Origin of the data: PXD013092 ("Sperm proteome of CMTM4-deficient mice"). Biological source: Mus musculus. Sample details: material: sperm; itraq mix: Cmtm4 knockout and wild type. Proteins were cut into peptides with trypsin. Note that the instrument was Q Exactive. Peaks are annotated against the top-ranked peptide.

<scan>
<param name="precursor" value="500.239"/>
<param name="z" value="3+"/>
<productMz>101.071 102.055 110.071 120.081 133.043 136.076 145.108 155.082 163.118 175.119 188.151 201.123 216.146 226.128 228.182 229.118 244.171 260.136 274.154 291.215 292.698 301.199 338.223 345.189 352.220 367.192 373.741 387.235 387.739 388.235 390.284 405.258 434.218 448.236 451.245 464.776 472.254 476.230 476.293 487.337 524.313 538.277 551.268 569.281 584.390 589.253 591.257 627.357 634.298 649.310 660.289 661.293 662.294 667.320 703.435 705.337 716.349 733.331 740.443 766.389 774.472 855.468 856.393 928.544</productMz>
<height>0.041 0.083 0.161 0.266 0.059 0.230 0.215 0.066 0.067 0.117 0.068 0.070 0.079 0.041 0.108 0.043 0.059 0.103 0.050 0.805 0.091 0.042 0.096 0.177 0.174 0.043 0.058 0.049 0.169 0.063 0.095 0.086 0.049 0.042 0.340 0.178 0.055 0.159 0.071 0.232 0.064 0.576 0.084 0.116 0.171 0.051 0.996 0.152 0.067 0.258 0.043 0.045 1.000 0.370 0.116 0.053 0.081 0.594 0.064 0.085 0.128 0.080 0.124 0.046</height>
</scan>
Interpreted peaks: 662.294 -> b5; 591.257 -> b4; 291.215 -> y1; 733.331 -> b6; 538.277 -> y3; 667.320 -> y4; 451.245 -> y2; 649.310 -> y4-H2O; 145.108 -> intact tag; 345.189 -> b2; 476.230 -> b3; 766.389 -> y5; 102.055 -> E immonium; 216.146 -> b1; 201.123 -> VE-CO internal; 188.151 -> a1; 634.298 -> a5; 133.043 -> C(cam) immonium; 705.337 -> a6; 434.218 -> y2-NH3; 229.118 -> VE internal; 448.236 -> a3; 226.128 -> y2++
Putative peptide: [+144.1021]-AEMDAAVESC[+57.0215]K[+144.1021]
Est. probability: 99%
Modified residues: an iTRAQ 4-plex tag on the N-terminus, carbamidomethylation on C10 and an iTRAQ 4-plex tag on K11
Calculated monoisotopic mass: 1497.7047 Da
Share of listed intensity explained: 60%
Bond coverage: 10 of 10
Protein match: Methylmalonate-semialdehyde/malonate-semialdehyde dehydrogenase [acylating], mitochondrial (Aldh6a1, Q9EQ20)
Protein positions: 77-87